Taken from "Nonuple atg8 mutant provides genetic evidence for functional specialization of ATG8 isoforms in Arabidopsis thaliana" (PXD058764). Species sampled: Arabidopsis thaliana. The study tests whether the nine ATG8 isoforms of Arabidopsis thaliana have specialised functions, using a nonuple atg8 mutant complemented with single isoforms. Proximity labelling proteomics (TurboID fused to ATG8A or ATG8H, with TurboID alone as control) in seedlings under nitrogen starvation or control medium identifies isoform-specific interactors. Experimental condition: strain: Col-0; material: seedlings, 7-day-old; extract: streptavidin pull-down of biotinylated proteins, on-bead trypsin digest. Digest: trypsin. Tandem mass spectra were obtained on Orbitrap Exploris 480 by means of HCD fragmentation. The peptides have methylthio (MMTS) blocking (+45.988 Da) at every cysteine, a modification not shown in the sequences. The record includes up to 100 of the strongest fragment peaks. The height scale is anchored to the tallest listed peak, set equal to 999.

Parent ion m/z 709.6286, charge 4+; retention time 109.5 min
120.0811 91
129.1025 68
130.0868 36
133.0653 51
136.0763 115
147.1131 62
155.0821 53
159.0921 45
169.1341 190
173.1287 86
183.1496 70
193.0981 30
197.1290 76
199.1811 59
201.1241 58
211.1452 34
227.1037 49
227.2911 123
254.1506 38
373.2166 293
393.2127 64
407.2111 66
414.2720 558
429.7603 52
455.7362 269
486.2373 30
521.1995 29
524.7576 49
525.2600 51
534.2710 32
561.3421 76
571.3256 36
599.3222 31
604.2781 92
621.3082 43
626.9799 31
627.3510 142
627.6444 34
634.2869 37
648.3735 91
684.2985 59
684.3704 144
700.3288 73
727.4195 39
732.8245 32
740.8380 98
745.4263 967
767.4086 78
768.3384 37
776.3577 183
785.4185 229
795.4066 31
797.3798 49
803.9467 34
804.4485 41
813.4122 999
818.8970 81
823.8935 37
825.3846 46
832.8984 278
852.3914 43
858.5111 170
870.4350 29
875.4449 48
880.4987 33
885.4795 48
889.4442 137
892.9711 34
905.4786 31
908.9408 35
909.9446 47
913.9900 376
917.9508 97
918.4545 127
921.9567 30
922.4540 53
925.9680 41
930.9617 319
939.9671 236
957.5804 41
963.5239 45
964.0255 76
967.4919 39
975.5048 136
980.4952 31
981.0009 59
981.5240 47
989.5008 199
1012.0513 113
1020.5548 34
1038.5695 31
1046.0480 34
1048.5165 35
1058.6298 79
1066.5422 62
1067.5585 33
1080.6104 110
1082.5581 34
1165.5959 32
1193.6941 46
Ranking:
- ILREDGEPVGYNDALITVLPSFPGIK with a sodium ion in place of a proton (+21.982 Da) (unlocalised) (prob. 0.90)
What each peak is: 147.1131 y1, 414.2720 y4, 561.3421 y5, 648.3735 y6, 745.4263 y7, 373.2166 y7++, 858.5111 y8, 429.7603 y8++, 957.5804 y9, 1058.6298 y10, 803.9467 y15++, 885.4795 y16++, 913.9900 y17++, 963.5239 y18++, 1012.0513 y19++, 627.3510 b5, 684.3704 b6, 813.4122 b7, 407.2111 b7++, 455.7362 b8++, 740.8380 b13++, 776.3577 b14++, 832.8984 b15++, 889.4442 b16++, 939.9671 b17++, 989.5008 b18++, 1046.0480 b19++, 129.1025 y1-H2O, 130.0868 y1-NH3, 727.4195 y7-H2O, 905.4786 y17-NH3++, 1067.5585 y20-H2O++, 795.4066 b7-H2O, 823.8935 b15-H2O++, 930.9617 b17-H2O++, 980.4952 b18-H2O++, 199.1811 a2, 785.4185 a7, 155.0821 PG internal, 169.1341 PV-CO internal, 173.1287 TV-CO internal, 183.1496 LP-CO internal, 197.1290 PV internal, 201.1241 TV internal, 211.1452 LP internal, 227.1037 EP internal, 254.1506 PVG internal, 486.2373 PSFPG internal, 599.3222 PSFPGI internal, 120.0811 Imm-F, 136.0763 Imm-Y, 804.4485 y15++ iso1, 964.0255 y18++ iso1, 981.0009 b18-H2O++ iso1